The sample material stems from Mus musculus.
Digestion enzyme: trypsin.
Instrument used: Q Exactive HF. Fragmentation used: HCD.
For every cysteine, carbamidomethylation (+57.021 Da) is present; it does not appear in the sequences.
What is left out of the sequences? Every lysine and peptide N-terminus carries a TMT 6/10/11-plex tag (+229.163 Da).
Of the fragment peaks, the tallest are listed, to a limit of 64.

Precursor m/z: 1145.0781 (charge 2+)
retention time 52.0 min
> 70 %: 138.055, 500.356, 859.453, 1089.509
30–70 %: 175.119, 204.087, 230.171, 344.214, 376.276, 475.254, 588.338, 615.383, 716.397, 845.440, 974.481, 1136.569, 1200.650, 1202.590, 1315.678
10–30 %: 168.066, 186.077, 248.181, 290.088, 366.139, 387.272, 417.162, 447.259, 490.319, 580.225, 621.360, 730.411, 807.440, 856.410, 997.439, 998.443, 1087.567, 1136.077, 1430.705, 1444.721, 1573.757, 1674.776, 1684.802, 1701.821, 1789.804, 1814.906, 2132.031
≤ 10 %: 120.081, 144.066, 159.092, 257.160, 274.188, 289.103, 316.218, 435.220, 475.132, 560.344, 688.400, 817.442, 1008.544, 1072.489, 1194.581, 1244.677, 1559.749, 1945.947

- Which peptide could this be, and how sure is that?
  NMLQEEDLIDEDDILVR
Confidence: almost certain

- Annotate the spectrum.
  175.119 y1, 274.188 y2, 387.272 y3, 500.356 y4, 615.383 y5, 730.411 y6, 859.453 y7, 1087.567 y9, 1200.650 y10, 1444.721 y12, 1573.757 y13, 1701.821 y14, 1814.906 y15, 1945.947 y16, 344.214 b1, 475.254 b2, 588.338 b3, 716.397 b4, 845.440 b5, 974.481 b6, 1089.509 b7, 1202.590 b8, 1315.678 b9, 1430.705 b10, 1559.749 b11, 1674.776 b12, 1789.804 b13, 257.160 y2-NH3, 1684.802 y14-NH3, 1072.489 b7-NH3, 316.218 a1, 447.259 a2, 560.344 a3, 688.400 a4, 817.442 a5, 1136.077 precursor-H2O++, 1136.569 precursor-NH3++, 475.132 internal DEDD, 230.171 whole tag

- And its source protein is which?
  Complement C4-B (C4b, P01029), residues 757 to 773.